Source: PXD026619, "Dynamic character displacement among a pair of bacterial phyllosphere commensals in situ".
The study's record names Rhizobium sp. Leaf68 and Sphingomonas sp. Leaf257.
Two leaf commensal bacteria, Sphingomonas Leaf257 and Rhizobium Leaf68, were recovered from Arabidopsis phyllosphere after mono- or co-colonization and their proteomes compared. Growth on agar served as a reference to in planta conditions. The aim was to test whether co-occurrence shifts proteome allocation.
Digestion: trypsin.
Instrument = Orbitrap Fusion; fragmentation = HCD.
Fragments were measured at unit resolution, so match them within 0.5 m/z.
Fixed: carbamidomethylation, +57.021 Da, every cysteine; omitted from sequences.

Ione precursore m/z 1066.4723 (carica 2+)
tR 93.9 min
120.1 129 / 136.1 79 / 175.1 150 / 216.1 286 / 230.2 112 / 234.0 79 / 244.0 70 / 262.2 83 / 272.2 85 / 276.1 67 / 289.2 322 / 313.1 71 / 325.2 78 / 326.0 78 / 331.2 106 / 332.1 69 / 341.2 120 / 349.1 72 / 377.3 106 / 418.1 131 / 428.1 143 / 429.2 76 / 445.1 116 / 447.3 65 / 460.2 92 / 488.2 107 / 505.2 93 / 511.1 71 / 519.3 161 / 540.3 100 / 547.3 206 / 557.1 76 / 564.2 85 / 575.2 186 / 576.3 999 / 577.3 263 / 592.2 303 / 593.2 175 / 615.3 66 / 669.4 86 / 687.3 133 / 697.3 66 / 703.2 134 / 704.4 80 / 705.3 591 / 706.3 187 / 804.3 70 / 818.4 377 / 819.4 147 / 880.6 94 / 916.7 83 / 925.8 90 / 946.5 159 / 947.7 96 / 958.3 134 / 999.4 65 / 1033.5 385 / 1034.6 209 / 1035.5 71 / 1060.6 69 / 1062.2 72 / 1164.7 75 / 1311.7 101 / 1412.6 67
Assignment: SQDNFQTFMSQLEGTENR 0.99
PTMs: none | Chemical formula: C88H134N26O34S | Theoretical neutral mass: 2130.9276 Da | Explained intensity: 68% | Backbone bonds with an ion: 16 of 17 | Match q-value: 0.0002 | Stretches of unproven order: S1-Q2
Ion assignments: y1 = 175.1 | y2 = 289.2 | y3 = 418.1 | y4 = 519.3 | y5 = 576.3 | y6 = 705.3 | y7 = 818.4 | y8 = 946.5 | y9 = 1033.5 | y10 = 1164.7 | y11 = 1311.7 | y12 = 1412.6 | b2 = 216.1 | b3 = 331.2 | b4 = 445.1 | b5 = 592.2 | y2-NH3 = 272.2 | y6-H2O = 687.3 | b3-H2O = 313.1 | b4-NH3 = 428.1 | b5-NH3 = 575.2 | b6-NH3 = 703.2 | b7-NH3 = 804.3 | a5 = 564.2 | immonium F = 120.1 | y5 iso1 = 577.3 | b6-NH3 iso1 = 704.4 | y6 iso1 = 706.3 | y7 iso1 = 819.4 | y8 iso1 = 947.7 | y9 iso1 = 1034.6